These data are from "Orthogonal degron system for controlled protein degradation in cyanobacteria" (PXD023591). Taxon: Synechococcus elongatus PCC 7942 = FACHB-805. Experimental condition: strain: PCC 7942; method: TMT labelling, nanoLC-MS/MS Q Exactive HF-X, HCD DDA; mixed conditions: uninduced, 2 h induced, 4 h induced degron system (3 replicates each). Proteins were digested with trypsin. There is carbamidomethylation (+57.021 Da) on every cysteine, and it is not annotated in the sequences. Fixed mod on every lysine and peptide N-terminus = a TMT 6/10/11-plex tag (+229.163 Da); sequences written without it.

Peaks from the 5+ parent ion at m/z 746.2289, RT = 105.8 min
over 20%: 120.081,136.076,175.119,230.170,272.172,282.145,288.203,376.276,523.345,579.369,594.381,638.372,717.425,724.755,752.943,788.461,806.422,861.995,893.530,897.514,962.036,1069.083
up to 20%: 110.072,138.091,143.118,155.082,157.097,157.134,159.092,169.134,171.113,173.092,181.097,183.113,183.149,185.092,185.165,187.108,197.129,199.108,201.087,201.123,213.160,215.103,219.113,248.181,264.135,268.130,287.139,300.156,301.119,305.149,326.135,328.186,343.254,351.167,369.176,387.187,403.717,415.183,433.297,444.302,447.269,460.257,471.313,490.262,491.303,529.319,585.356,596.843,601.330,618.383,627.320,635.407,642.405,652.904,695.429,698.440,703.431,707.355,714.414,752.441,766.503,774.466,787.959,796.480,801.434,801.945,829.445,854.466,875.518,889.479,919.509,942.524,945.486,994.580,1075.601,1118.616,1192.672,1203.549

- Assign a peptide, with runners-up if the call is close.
  TLIKQDFEAAFAEVDVLVSPTTPTTAFK (probable)

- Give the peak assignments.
    788.46 b10²⁺
  120.08 F immonium
  376.28 y1
  230.17 cleaved tag
  752.94 b9²⁺
  523.35 y2
  862.00 b11²⁺
  893.53 y6
  1069.08 b15²⁺
  962.04 b13²⁺
  897.51 b12²⁺
  579.37 b6²⁺
  717.43 b8²⁺
  282.15 int AEV-H2O
  594.38 y3
  695.43 y4
  181.10 int PT-H2O
  201.09 int EA
  171.11 int PT-CO
  652.90 b7²⁺
  215.10 int VD
  185.09 int SP
  199.11 int PT
  187.11 int VS
  447.27 y6²⁺
  796.48 y5
  300.16 int AEV
  185.17 int VL-CO
  157.10 int SP-CO
  155.08 int TA-H2O
  173.09 int TA
  1118.62 b16²⁺
  596.84 y9²⁺
  219.11 int AF
  328.19 int DVL
  213.16 int VL
  1192.67 y9
  994.58 y7
  415.18 int AEVD
  387.19 int SPTT
  444.30 b2
  875.52 y6-H2O

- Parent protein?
  Glutamyl-tRNA(Gln) amidotransferase subunit A (gatA, Q31LC2), residues 376 to 403 (shared; other genes: 1).

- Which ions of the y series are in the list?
  y1, y2, y3, y4, y5, y6, y7 and y9.

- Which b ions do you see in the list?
  b2, b6, b7, b8, b9, b10, b11, b12, b13, b15 and b16.

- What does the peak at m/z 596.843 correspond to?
  Peak m/z 596.843 -> y9²⁺: the last 9 residues (PTTPTTAFK), charge 2+.